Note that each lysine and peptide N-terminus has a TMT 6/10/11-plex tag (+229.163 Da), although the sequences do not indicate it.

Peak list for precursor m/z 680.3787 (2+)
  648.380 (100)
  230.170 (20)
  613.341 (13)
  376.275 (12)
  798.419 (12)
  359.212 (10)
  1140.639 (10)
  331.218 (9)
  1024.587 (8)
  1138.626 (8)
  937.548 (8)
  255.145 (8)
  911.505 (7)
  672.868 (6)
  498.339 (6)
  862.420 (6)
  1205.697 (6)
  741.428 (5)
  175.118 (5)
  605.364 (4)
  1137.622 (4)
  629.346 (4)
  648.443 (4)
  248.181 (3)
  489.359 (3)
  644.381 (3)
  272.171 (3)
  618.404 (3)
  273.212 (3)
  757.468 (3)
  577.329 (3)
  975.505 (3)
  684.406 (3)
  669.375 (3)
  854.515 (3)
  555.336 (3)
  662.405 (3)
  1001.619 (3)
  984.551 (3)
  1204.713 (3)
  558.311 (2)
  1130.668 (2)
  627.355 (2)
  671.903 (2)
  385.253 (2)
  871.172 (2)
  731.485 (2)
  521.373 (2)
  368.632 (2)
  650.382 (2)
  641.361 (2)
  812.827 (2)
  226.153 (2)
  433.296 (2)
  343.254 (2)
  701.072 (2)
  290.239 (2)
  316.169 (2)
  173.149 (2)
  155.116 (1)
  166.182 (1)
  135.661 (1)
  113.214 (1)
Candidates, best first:
- EM[+15.9949]LGGEIIPR [99%]
Formula: C56[13C]4H103N14[15N]O18S
Precursor error: -0.2 ppm
Matched intensity: 61%
From protein: DNA damage-binding protein 1 (DDB1, A0A8C0QFD6)
Protein positions: 580-589
Protein's organism: Canis lupus
Order not shown by the fragments: G5-E6
Interpreted peaks:
y1 175.12
intact tag 230.17
y2-NH3 255.15
y2 272.17
a1 331.22
b1 359.21
y3 385.25
y4 498.34
b3-CH4SO 555.34
precursor-CH4SO²⁺ 648.38
b5-CH4SO 669.38
y6 684.41
y7 741.43
b6-CH4SO 798.42
y8 854.52
b6 862.42
b7-CH4SO 911.51
y9-CH4SO 937.55
b7 975.51
b8-CH4SO 1024.59

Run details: Organism: Canis lupus familiaris. Experimental condition: strain: MDCK-II. The proteins had been digested by trypsin. Run on Orbitrap Fusion Lumos.